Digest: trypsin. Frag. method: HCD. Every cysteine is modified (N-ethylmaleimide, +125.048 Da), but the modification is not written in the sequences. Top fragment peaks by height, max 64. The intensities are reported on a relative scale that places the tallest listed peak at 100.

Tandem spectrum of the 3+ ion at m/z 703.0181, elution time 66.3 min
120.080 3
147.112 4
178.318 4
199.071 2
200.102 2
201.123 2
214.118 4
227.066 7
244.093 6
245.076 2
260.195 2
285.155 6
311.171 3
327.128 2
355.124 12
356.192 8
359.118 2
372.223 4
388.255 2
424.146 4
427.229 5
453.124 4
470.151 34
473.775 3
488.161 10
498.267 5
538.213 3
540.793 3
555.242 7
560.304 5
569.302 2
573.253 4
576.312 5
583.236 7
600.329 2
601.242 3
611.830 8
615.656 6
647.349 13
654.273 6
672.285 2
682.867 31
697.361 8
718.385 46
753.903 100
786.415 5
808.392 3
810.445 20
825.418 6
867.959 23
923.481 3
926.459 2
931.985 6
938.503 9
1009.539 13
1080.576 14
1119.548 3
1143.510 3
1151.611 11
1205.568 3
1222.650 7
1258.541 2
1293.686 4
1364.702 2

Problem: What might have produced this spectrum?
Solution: {"EDQDIAAAAAAAALQHGDQLK": "confident, 99%"}

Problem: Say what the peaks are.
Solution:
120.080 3 none
147.112 4 y1
178.318 4 none
199.071 2 none
200.102 2 none
201.123 2 none
214.118 4 AAA internal
227.066 7 b2-H2O
244.093 6 DQ internal
245.076 2 b2
260.195 2 y2
285.155 6 AAAA internal
311.171 3 none
327.128 2 none
355.124 12 b3-H2O
356.192 8 none
359.118 2 DQD internal
372.223 4 none
388.255 2 y3
424.146 4 none
427.229 5 none
453.124 4 none
470.151 34 b4-H2O
473.775 3 none
488.161 10 b4
498.267 5 none
538.213 3 none
540.793 3 y10++
555.242 7 none
560.304 5 y5
569.302 2 none
573.253 4 a5
576.312 5 y11++
583.236 7 b5-H2O
600.329 2 none
601.242 3 b5
611.830 8 y12++
615.656 6 none
647.349 13 y13++
654.273 6 b6-H2O
672.285 2 b6
682.867 31 y14++
697.361 8 y6
718.385 46 y15++
753.903 100 y16++
786.415 5 none
808.392 3 y7-NH3
810.445 20 y17++
825.418 6 y7
867.959 23 y18++
923.481 3 y19-NH3++
926.459 2 none
931.985 6 y19++
938.503 9 y8
1009.539 13 y9
1080.576 14 y10
1119.548 3 none
1143.510 3 none
1151.611 11 y11
1205.568 3 none
1222.650 7 y12
1258.541 2 none
1293.686 4 y13
1364.702 2 none

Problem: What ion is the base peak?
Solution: The ion at m/z 753.903 is y16++, corresponding to the last 16 residues (AAAAAAAALQHGDQLK), charge 2+.

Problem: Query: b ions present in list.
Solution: b2, b4, b5 and b6.

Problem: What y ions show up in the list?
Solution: y1, y2, y3, y5, y6, y7, y8, y9, y10, y11, y12, y13, y14, y15, y16, y17, y18 and y19.

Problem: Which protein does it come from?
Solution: RHTO0S10e06458g1_1 (RHTO0S_10e06458g, A0A061BBD4, Rhodotorula toruloides), residues 1176 to 1196; the same sequence is also encoded elsewhere (other genes: 2).